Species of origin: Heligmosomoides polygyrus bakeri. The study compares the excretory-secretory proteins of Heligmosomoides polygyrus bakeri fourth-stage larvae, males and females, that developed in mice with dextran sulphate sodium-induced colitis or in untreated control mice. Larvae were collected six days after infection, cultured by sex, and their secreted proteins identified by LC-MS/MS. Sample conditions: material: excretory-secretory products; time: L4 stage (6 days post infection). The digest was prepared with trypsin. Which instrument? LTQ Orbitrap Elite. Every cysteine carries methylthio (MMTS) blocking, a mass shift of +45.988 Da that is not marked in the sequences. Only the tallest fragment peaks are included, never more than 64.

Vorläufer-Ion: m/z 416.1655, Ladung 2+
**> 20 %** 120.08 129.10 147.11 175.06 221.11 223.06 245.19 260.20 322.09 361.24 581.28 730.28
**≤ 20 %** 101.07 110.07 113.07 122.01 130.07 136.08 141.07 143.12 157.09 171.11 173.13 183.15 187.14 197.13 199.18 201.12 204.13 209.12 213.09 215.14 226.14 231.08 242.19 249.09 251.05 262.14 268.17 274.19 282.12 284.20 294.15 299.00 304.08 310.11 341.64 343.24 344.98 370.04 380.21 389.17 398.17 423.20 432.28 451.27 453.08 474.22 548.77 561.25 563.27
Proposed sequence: TCCATLK (near certain, 99%)
Chemical formula: C31H58N8O10S4; Monoisotopic mass: 830.3159 Da; Precursor error: +0.7 ppm; Explained intensity: 52%; Backbone bonds with an ion: 6 of 6; Protein match: DB domain-containing protein (HPBE_LOCUS10981, A0A183FSN8); Taxon: Heligmosomoides polygyrus; Residues the ladder does not order: none
Explained peaks: 147.11 y1, 187.14 internal TL-CO, 197.13 internal TL-H2O, 215.14 internal TL, 223.06 a2, 242.19 y2-H2O, 251.05 b2, 260.20 y2, 299.00 internal CC, 304.08 internal CAT-H2O, 322.09 internal CAT, 343.24 y3-H2O, 361.24 y3, 370.04 internal CCA, 432.28 y4, 453.08 b4-H2O, 563.27 y5-H2O, 581.28 y5, 730.28 y6